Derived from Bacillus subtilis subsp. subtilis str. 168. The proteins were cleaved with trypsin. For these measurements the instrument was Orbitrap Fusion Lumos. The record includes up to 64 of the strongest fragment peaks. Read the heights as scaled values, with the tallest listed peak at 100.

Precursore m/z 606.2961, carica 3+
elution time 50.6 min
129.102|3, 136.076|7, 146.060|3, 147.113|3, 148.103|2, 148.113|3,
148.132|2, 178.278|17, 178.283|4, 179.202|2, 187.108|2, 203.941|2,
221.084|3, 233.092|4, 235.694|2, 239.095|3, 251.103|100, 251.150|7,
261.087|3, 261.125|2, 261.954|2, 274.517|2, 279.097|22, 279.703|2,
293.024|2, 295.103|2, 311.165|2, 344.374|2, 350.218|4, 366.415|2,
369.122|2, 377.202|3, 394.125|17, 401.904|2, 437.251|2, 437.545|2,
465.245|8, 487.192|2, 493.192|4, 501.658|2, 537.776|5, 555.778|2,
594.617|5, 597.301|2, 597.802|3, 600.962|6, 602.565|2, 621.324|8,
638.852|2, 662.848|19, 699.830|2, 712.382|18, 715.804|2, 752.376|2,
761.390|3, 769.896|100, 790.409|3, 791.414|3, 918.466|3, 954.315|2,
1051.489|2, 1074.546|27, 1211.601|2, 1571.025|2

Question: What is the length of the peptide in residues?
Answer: 15 residues.

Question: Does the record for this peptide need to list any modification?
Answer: None to report.

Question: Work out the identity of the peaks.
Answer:
* 147.113 = y1
* 377.202 = y3
* 621.324 = y5
* 311.165 = y5²⁺
* 1074.546 = y9
* 537.776 = y9²⁺
* 1211.601 = y10
* 662.848 = y11²⁺
* 712.382 = y12²⁺
* 769.896 = y13²⁺
* 279.097 = b2
* 394.125 = b3
* 493.192 = b4
* 129.102 = y1-H2O
* 597.301 = y10-H2O²⁺
* 261.087 = b2-H2O
* 251.103 = a2
* 251.150 = int IH
* 350.218 = int VIH
* 465.245 = int DVIH
* 136.076 = imm(Y)
* 597.802 = y10-H2O²⁺ isotope

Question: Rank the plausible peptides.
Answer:
1. DYDVIHPLDQPFTEK - 99%

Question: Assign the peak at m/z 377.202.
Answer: Ion: y3. m/z: 377.202. Corresponds to the last 3 residues (TEK), charge 1+.

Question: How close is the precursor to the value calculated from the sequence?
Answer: The calculated value is m/z 606.2966, and the resulting error is -0.8 ppm.